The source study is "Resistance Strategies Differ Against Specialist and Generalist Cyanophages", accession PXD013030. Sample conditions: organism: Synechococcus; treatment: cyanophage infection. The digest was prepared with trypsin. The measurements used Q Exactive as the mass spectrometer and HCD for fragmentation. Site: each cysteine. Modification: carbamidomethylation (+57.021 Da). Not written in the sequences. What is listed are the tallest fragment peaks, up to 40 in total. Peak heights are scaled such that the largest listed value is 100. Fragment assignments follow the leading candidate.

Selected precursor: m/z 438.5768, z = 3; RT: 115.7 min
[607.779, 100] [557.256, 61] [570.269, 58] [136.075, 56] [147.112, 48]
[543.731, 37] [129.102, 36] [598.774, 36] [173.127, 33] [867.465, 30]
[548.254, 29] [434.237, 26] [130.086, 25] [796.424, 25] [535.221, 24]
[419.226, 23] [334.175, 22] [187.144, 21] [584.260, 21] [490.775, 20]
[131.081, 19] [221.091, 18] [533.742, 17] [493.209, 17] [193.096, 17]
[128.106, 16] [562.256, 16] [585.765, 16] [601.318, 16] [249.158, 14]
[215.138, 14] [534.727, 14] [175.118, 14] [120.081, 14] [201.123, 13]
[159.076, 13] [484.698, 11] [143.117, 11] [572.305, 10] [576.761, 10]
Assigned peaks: 136.08 Imm-Y, 147.11 y1, 129.10 y1-H2O, 867.47 y8, 434.24 y8^2, 130.09 y1-NH3, 796.42 y7, 334.18 b3, 490.78 y9^2, 143.12 a2, 572.31 y10^2
Putative peptide: LGYLAGHQDVIK
Match confidence: good, 90%
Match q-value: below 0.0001
Precursor neutral mass: 1312.709 Da